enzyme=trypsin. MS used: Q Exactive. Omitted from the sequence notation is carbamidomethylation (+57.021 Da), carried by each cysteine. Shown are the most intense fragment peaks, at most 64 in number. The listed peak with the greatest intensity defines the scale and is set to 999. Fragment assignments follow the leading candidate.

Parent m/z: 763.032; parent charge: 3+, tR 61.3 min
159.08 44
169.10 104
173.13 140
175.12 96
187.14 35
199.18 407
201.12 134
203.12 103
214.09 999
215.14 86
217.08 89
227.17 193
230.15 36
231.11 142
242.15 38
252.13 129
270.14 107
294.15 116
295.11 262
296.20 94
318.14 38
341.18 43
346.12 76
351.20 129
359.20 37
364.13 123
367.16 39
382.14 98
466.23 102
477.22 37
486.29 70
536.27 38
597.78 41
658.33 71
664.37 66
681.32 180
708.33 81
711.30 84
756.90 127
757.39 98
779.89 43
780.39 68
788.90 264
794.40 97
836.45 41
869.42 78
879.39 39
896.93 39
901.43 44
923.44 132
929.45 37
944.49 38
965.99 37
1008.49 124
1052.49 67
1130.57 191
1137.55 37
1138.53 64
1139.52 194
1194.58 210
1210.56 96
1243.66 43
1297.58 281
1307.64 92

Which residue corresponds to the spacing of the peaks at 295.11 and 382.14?
The gap is 87.03, which matches serine (S), residue mass 87.03.

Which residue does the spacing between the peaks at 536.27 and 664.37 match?
Peak-to-peak difference 128.10; matches lysine (K), residue mass 128.09.

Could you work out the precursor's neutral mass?
It comes to 2286.074 Da, via (m/z − 1.00728) × 3.

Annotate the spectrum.
294.15 -> y2 +M[+15.9949]K | 536.27 -> y4 +LE | 664.37 -> y5 +K | 836.45 -> y7 +TA | 1008.49 -> y9 +GD | 1137.55 -> y10 +E | 1194.58 -> y11 +G | 597.78 -> y11++ | 1307.64 -> y12 +L | 788.90 -> y15++ +PAT | 896.93 -> y17++ +TD | 295.11 -> b2 +FM[+15.9949] | 382.14 -> b3 +S | 711.30 -> b6 +LTD | 879.39 -> b8 +PA | 230.15 -> y2-CH4SO | 359.20 -> y6-H2O++ | 1130.57 -> y11-CH4SO | 756.90 -> y15-CH4SO++ | 779.89 -> y15-H2O++ | 780.39 -> y15-NH3++ | 231.11 -> b2-CH4SO | 318.14 -> b3-CH4SO | 364.13 -> b3-H2O | 477.22 -> b4-H2O | 252.13 -> PAT-H2O internal | 270.14 -> PAT internal

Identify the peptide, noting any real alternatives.
#1 FM[+15.9949]SLTDPATLGEGDTAKLEM[+15.9949]K (very high, 99%)

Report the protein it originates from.
Histidine kinase/HSP90-like ATPase domain-containing protein (PANT1444_LOCUS7623, A0A7S0EG96), residues 111 to 131.

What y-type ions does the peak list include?
y2, y4, y5, y7, y9, y10, y11, y12, y15 and y17.

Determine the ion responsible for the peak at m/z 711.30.
Ion b6 is the peak at m/z 711.30: the first 6 residues (FMSLTD), charge 1+.

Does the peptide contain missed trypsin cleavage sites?
1 in total, after K17.